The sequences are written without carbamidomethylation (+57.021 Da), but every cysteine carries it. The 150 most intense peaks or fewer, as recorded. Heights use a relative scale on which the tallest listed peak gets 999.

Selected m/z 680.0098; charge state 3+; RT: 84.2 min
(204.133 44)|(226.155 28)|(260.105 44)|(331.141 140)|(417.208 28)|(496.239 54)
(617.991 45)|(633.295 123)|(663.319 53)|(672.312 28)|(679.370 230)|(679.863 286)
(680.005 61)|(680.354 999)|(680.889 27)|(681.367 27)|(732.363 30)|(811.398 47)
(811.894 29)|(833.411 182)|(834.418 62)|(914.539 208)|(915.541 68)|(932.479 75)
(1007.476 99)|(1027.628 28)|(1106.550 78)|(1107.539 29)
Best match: ADGPQPKPTDVVTVHYEGK [90%]
Bonds covered: 8 of 18; From protein: Peptidyl-prolyl cis-trans isomerase (fklB-II, Q88M60); Taxon: Pseudomonas putida; Order not shown by the fragments: A1-D2, G3-D10, Y16-E17, G18-K19
Ions assigned: y2 204.133; y4 496.239; y5 633.295; y6 732.363; y7 833.411; y7^2 417.208; y8 932.479; y17^3 617.991; b10 1007.476; b11 1106.550; p^3 680.005; PK internal 226.155; y7 isotope 834.418

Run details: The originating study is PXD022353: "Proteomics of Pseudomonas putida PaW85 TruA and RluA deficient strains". Derived from Pseudomonas putida KT2440. Conditions of this sample: strain: PaW85 (KT2440 isogenic); material: whole cells; genotype: rluA deletion; medium: M9 glucose + casamino acids; time: mid-log phase. Enzyme: trypsin. Analysis was carried out on LTQ Orbitrap XL.